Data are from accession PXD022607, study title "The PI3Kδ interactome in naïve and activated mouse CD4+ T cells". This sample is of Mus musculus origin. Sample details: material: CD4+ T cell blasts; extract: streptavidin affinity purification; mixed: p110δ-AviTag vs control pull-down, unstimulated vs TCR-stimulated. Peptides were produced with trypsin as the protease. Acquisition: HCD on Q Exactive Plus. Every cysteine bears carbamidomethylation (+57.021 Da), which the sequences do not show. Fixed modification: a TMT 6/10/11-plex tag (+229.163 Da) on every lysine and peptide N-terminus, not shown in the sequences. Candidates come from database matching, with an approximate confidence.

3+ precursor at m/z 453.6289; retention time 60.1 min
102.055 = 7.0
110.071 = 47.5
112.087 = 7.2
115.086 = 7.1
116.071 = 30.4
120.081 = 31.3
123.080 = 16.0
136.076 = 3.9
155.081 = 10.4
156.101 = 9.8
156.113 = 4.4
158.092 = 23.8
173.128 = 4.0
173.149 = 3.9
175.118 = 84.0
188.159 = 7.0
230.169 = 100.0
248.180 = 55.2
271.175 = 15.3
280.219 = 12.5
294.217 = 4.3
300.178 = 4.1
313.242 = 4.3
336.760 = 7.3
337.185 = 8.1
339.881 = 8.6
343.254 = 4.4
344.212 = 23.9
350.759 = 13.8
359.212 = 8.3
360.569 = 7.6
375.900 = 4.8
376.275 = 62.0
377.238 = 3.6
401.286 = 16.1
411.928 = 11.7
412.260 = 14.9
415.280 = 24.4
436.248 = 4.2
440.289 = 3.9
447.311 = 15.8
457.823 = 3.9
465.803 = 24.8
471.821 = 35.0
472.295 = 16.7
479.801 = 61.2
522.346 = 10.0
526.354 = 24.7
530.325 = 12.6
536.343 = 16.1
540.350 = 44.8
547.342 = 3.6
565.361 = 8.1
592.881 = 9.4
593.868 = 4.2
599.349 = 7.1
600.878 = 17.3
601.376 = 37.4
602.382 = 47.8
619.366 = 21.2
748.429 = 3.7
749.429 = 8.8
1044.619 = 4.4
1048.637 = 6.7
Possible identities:
* KLEEILR - 70%
* KLEELIR - 25%
I/L variants: identical fragment masses.
Measured neutral mass: 1357.865 Da
What each peak is for the first candidate: 102.055 -> immonium E; 112.087 -> immonium R-17; 158.092 -> y1-17; 175.118 -> y1; 230.169 -> tag ion; 271.175 -> y2-17; 294.217 -> b1^2+; 350.759 -> b2^2+; 401.286 -> y3; 415.280 -> b3^2+; 479.801 -> b4^2+; 530.325 -> y4; 536.343 -> b5^2+; 592.881 -> b6^2+